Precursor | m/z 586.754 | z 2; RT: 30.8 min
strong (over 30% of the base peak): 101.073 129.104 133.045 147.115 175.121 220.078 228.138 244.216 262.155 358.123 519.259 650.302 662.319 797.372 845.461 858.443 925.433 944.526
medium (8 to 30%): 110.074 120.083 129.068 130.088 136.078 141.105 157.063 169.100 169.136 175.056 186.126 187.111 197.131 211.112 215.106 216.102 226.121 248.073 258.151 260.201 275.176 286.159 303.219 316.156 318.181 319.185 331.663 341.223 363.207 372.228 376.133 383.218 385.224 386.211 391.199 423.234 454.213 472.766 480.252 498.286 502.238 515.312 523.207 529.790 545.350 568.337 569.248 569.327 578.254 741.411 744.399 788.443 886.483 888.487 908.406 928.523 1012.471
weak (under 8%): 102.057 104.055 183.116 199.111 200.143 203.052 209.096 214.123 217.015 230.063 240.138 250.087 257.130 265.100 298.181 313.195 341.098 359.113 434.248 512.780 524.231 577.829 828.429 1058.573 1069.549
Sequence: C(cam)SQFMQESR (confident)
Theoretical neutral mass: 1171.4750 Da
Cleavages seen: 8 of 8
Organism: Carnobacterium maltaromaticum
Precursor neutral mass: 1171.493 Da
Order not fixed by the main ion series: none
Explained peaks: 101.073 [imm(Q)], 102.057 [imm(E)], 104.055 [imm(M)], 120.083 [imm(F)], 133.045 [a1], 175.121 [y1], 220.078 [a2], 230.063 [b2-H2O], 248.073 [b2], 262.155 [y2], 358.123 [b3-H2O], 376.133 [b3], 391.199 [y3], 454.213 [y7-H2O 2+], 502.238 [y4-NH3], 519.259 [y4], 523.207 [b4], 650.302 [y5], 797.372 [y6], 908.406 [y7-NH3], 925.433 [y7], 1012.471 [y8]

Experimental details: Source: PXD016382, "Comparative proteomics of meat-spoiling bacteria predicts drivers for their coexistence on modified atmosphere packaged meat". Conditions of this sample: material: bacterial cells; medium: meat simulation medium; time: exponential growth phase. Protein digestion was performed with trypsin. How were the spectra acquired? On Q Exactive HF-X, using HCD.